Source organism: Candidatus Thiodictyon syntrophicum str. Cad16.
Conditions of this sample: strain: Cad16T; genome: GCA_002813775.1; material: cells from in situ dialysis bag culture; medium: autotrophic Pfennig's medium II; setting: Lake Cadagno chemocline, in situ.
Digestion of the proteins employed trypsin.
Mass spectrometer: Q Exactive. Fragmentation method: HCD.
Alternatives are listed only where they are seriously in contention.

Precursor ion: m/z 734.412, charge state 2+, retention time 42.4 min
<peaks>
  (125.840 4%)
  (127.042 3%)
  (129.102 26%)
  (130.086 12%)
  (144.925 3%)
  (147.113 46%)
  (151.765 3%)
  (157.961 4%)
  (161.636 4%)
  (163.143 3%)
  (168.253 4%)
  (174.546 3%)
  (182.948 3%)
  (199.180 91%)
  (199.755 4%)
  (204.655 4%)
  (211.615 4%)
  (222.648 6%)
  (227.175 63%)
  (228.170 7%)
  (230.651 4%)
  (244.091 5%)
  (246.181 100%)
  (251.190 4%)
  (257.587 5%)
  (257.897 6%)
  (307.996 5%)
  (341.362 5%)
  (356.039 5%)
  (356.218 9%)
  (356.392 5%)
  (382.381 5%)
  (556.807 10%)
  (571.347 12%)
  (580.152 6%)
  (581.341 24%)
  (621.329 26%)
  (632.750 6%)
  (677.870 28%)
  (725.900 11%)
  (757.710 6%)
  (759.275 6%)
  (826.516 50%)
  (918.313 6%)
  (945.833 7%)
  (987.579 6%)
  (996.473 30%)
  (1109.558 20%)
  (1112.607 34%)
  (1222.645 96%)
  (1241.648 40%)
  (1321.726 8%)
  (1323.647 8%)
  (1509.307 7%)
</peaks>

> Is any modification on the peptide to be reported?
No modifications to list.

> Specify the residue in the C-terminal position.
Lysine (K)

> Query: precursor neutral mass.
M = (m/z − 1.00728) × 2 = 1466.809 Da.

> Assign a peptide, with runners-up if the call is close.
ILENGDVRPLDVK
Assignment confidence: near certain

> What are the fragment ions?
mz,ion
129.102,y1-H2O+
130.086,y1-NH3+
147.113,y1+
199.180,a2+
227.175,b2+
228.170,y2-H2O+
244.091,int. EN
246.181,y2+
356.218,b3+
556.807,y10++
571.347,y5+
621.329,y11++
677.870,y12++
725.900,p-NH3++
826.516,y7+
1112.607,y10+
1222.645,b11+
1241.648,y11+

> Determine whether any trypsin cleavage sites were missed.
Missed sites: 0.